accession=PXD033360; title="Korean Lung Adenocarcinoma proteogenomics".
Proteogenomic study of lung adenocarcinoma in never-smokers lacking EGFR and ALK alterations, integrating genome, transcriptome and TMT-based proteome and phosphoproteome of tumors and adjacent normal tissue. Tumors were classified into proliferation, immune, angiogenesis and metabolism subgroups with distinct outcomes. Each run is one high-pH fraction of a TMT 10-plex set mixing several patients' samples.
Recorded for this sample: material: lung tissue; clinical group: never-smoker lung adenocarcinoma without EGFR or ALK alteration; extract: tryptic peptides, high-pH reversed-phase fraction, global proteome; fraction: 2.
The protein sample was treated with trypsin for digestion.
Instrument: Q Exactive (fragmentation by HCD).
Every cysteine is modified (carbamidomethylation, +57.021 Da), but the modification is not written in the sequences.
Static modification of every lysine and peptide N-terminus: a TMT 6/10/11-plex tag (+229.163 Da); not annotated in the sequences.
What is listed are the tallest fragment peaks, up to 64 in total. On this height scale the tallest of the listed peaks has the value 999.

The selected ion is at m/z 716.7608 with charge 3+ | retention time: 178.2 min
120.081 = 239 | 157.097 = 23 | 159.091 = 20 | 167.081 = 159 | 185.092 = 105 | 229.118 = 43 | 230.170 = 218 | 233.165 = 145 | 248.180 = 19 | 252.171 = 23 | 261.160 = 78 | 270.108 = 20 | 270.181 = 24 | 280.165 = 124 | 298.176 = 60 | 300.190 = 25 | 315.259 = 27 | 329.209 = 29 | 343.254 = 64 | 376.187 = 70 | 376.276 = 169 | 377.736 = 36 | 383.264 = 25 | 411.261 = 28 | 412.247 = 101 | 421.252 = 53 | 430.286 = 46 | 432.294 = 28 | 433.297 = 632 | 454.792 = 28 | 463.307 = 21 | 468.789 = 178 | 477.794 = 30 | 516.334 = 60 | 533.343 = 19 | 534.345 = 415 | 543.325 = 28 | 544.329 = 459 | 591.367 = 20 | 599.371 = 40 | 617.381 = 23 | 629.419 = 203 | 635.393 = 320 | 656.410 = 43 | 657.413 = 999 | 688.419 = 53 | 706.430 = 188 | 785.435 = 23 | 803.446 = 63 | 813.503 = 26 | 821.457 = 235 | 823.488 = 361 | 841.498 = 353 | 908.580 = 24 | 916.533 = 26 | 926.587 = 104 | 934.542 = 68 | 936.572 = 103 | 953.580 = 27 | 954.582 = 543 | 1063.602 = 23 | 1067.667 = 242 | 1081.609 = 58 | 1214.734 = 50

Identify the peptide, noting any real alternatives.
ISNIPSLIFLDATTGK (99%)

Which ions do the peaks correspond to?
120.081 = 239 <imm F> | 157.097 = 23 <PS-28 internal> | 159.091 = 20 <none> | 167.081 = 159 <PS-18 internal> | 185.092 = 105 <PS internal> | 229.118 = 43 <LD internal> | 230.170 = 218 <cleaved tag> | 233.165 = 145 <IF-28 internal> | 248.180 = 19 <none> | 252.171 = 23 <none> | 261.160 = 78 <IF internal> | 270.108 = 20 <none> | 270.181 = 24 <none> | 280.165 = 124 <IPS-18 internal> | 298.176 = 60 <IPS internal> | 300.190 = 25 <none> | 315.259 = 27 <a1> | 329.209 = 29 <none> | 343.254 = 64 <b1> | 376.187 = 70 <FLD internal> | 376.276 = 169 <y1> | 377.736 = 36 <none> | 383.264 = 25 <none> | 411.261 = 28 <IPSL internal> | 412.247 = 101 <none> | 421.252 = 53 <none> | 430.286 = 46 <b2> | 432.294 = 28 <none> | 433.297 = 632 <y2> | 454.792 = 28 <none> | 463.307 = 21 <none> | 468.789 = 178 <none> | 477.794 = 30 <none> | 516.334 = 60 <a3> | 533.343 = 19 <none> | 534.345 = 415 <y3> | 543.325 = 28 <none> | 544.329 = 459 <b3> | 591.367 = 20 <none> | 599.371 = 40 <none> | 617.381 = 23 <y4-18> | 629.419 = 203 <a4> | 635.393 = 320 <y4> | 656.410 = 43 <none> | 657.413 = 999 <b4> | 688.419 = 53 <y5-18> | 706.430 = 188 <y5> | 785.435 = 23 <none> | 803.446 = 63 <y6-18> | 813.503 = 26 <a6> | 821.457 = 235 <y6> | 823.488 = 361 <b6-18> | 841.498 = 353 <b6> | 908.580 = 24 <none> | 916.533 = 26 <y7-18> | 926.587 = 104 <a7> | 934.542 = 68 <y7> | 936.572 = 103 <b7-18> | 953.580 = 27 <none> | 954.582 = 543 <b7> | 1063.602 = 23 <y8-18> | 1067.667 = 242 <b8> | 1081.609 = 58 <y8> | 1214.734 = 50 <b9>

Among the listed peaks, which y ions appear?
y1, y2, y3, y4, y5, y6, y7 and y8.